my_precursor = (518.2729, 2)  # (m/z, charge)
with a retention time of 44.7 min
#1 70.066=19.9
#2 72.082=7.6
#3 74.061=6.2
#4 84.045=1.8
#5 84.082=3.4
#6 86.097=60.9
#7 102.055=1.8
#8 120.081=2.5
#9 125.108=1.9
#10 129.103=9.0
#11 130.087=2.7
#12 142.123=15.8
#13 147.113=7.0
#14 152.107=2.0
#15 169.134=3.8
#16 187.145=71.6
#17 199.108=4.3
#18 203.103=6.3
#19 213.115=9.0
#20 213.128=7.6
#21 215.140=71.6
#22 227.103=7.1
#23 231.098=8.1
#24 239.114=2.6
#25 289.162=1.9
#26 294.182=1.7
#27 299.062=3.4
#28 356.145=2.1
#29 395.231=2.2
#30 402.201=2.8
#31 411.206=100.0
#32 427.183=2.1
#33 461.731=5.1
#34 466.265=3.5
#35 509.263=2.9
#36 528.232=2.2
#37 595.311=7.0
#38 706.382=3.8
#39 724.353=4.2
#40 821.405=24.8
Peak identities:
147.113 → y1 +K
294.182 → y2 +F
395.231 → y3 +T
466.265 → y4 +A
595.311 → y5 +E
724.353 → y6 +E
821.405 → y7 +P
411.206 → y7++
461.731 → y8++ +T
215.140 → b2 +IT
129.103 → y1-H2O
130.087 → y1-NH3
402.201 → y7-H2O++
187.145 → a2
509.263 → prec-H2O++
199.108 → internal TP
227.103 → internal PE
356.145 → internal PEE
427.183 → internal PEEA
528.232 → internal PEEAT
70.066 → Imm-P
74.061 → Imm-T
84.045 → Imm-E-H2O
84.082 → Imm-K-NH3
86.097 → Imm-L/I
102.055 → Imm-E
120.081 → Imm-F
Best hit: ITPEEATFK
Confidence: very high, 99%
Also possible: none in contention
Mass error: +2.7 ppm
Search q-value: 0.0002
From protein: 40S ribosomal protein S4 (CNAG_00640, J9VF99)
Organism: Cryptococcus neoformans
Measured neutral mass: 1034.531 Da
Stretches of unproven order: none

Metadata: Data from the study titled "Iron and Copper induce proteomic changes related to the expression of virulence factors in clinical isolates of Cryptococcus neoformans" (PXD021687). The sample was obtained from Cryptococcus neoformans VNI. Experimental condition: strain: clinical isolate 2807 (VNI); material: cytoplasmic protein extract of yeast cells; medium: minimal medium. Digestion enzyme: trypsin. Run on Q Exactive HF.